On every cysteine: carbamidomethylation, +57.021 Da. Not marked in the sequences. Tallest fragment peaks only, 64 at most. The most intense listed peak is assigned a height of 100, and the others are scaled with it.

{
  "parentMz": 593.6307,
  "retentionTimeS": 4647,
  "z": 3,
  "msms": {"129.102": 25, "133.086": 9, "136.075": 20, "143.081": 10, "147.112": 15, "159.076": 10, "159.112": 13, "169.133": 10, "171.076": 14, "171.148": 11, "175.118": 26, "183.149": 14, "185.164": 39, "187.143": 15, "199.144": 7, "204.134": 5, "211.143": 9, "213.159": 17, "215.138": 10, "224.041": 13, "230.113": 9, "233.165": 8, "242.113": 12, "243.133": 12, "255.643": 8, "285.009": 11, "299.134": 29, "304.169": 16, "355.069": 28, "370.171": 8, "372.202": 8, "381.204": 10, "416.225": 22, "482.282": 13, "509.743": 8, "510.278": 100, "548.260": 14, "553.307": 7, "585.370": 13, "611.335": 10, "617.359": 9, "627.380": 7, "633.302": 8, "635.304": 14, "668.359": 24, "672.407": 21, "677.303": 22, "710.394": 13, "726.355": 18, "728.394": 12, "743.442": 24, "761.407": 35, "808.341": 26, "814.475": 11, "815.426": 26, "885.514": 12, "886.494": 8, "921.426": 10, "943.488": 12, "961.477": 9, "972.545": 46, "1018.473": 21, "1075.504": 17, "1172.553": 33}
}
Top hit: NKGNTFVPCEEKDLK
ID confidence: 90%
PTMs: only the fixed ones; Elemental formula: C76H123N21O26S; Share of listed intensity explained: 12%; Protein match: Disintegrin and metalloproteinase domain-containing protein 7 (Adam7, O35227); Residues: 540-554; Protein's organism: Mus musculus; Precursor neutral mass: 1777.870 Da; Order taken from the database: N1-V7, E10-L14
Peak assignments:
| m/z | ion |
|---|---|
| 147.112 | y1 |
| 921.426 | y7 |
| 761.407 | b7 |
| 381.204 | b7 2+ |
| 1018.473 | b9 |
| 509.743 | b9 2+ |
| 129.102 | y1-H2O |
| 372.202 | b7-H2O 2+ |

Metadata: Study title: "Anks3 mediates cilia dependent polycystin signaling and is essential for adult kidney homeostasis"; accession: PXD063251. The sample originates from Mus musculus. The study asks how Anks3 mediates cilia-dependent polycystin signaling in the kidney. Anks3 was immunoprecipitated from primary kidney cell cultures of an inducible Pkd1 conditional mouse line, with (Pkd1 knockout) or without (wild type) in vitro doxycycline induction, three mice each. The Anks3 interactors and phosphorylation changes were compared by label-free proteomics. The sample: strain: Pkd1 flox/flox; Pax8rtTA; TetOCre; material: primary kidney cell culture; extract: anti-Anks3 immunoprecipitate, 75 kDa gel band. Digestion protease: trypsin. The data come from Q Exactive Plus.